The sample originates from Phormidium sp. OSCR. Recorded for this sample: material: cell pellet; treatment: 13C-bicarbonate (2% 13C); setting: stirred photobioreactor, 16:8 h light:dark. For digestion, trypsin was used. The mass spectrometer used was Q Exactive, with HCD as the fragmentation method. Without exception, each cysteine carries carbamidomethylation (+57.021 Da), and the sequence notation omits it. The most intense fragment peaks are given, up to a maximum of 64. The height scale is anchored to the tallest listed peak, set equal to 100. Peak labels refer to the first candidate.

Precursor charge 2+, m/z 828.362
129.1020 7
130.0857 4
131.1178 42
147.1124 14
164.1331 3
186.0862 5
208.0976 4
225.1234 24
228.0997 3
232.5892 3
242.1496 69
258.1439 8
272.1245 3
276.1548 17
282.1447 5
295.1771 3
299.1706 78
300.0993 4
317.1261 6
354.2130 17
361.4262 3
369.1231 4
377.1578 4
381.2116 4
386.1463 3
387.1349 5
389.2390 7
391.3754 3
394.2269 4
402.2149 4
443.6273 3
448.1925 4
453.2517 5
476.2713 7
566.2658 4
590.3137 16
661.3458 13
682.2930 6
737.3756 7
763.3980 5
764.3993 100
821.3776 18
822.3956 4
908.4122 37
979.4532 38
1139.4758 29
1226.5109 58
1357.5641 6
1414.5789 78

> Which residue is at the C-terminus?
Lysine, i.e. K.

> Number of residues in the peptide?
Residues: 15.

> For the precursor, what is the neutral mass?
It comes to 1654.709 Da, via (m/z − 1.00728) × 2.

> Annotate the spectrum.
y1 at 147.1124, y2 at 276.1548, y3 at 389.2390, y4 at 476.2713, y5 at 590.3137, y6 at 661.3458, y7 at 821.3776, y12 at 1357.5641, y13 at 1414.5789, b2 at 242.1496, b3 at 299.1706, y1-H2O at 129.1020, y1-NH3 at 130.0857, y2-H2O at 258.1439, b2-NH3 at 225.1234, b3-NH3 at 282.1447, int QG at 186.0862

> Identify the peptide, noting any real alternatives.
  LQGM(ox)SCAACANSIEK, 99%

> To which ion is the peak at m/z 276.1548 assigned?
m/z 276.1548: y2, the last 2 residues (EK), charge 1+.